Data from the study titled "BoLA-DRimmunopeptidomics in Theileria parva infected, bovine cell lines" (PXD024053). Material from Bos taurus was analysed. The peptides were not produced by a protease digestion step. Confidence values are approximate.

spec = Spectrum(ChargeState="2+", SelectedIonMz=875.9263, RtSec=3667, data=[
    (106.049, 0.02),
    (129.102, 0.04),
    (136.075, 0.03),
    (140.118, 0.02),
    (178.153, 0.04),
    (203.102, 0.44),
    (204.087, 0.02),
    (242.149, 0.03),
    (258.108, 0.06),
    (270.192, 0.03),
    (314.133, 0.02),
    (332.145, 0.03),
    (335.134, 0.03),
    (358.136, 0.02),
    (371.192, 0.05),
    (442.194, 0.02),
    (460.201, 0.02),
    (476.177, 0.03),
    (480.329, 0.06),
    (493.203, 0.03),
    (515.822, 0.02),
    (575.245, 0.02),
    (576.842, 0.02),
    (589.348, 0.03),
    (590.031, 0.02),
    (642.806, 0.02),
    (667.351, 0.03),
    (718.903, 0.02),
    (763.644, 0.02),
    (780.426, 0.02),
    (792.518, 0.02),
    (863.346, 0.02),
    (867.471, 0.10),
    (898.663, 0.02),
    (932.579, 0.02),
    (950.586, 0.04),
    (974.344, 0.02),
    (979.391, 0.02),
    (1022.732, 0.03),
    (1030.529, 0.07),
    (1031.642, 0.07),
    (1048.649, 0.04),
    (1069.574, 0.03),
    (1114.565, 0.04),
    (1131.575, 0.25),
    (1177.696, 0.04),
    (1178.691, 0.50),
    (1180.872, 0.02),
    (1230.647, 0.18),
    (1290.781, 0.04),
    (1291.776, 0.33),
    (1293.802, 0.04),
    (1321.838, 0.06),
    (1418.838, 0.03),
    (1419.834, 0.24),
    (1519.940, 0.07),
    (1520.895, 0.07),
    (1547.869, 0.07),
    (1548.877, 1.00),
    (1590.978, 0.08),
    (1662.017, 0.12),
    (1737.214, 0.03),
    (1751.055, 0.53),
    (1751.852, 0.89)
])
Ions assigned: 667.351 (y6), 780.426 (y7 +I), 867.471 (y8 +S), 1030.529 (y9 +Y), 1131.575 (y10 +T), 1230.647 (y11 +V), 358.136 (b4), 136.075 (Y immonium)
Best candidate: GENGYVTYSIANLNHV
Reliability: 90%
Formula: C77H115N21O26 | Theoretical neutral mass: 1749.8322 Da | Error: +3.3 ppm | Share of listed intensity explained: 11% | Cleavages seen: 7 of 15 | Source protein: FAT atypical cadherin 1 (FAT1, A0A3Q1M5W5) | Organism: Bos taurus | Neutral mass: 1749.838 Da
Another precursor seems to contribute: LRPIPITASVEIQEPS (2+, m/z 875.49): 106.049 (y1), 203.102 (y2), 270.192 (b2), 332.145 (y3), 460.201 (y4), 480.329 (b4), 1048.649 (b10), 1177.696 (b11), 1290.781 (b12), 1418.838 (b13), 1547.869 (b14)